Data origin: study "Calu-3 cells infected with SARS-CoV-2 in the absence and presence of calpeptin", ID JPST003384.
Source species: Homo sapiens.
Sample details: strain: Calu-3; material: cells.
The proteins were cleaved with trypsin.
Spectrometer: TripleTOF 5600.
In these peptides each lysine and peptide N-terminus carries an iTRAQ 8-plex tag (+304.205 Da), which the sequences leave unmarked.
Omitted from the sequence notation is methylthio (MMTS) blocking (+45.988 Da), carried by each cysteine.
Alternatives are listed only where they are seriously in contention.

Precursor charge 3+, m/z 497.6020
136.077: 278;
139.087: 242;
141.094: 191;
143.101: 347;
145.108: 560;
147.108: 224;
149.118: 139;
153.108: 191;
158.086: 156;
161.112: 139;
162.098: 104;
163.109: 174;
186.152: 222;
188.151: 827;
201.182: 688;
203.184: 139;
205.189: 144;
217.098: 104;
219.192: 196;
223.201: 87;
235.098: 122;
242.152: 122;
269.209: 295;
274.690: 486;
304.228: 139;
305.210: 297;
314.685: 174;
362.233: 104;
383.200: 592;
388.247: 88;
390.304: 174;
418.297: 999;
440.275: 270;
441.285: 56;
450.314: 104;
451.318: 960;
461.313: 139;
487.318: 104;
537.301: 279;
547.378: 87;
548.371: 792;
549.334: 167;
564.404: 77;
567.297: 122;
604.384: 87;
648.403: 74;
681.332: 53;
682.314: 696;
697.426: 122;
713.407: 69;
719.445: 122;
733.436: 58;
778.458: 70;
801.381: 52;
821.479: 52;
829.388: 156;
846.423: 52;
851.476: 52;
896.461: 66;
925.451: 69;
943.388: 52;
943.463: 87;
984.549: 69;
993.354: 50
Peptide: LCDFNPK
Probability correct: 0.99
Elemental formula: C52[13C]14H107N15[15N]2O17S2
Calculated monoisotopic mass: 1489.7883 Da
Precursor error: -2.7 ppm
Bond coverage: 6 of 6
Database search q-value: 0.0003
Observed mass: 1489.784 Da
Order not fixed by the main ion series: none
Peak labels:
mz,ion
451.318,y1
548.371,y2
274.690,y2 2+
418.297,b1
567.297,b2
682.314,b3
829.388,b4
390.304,a1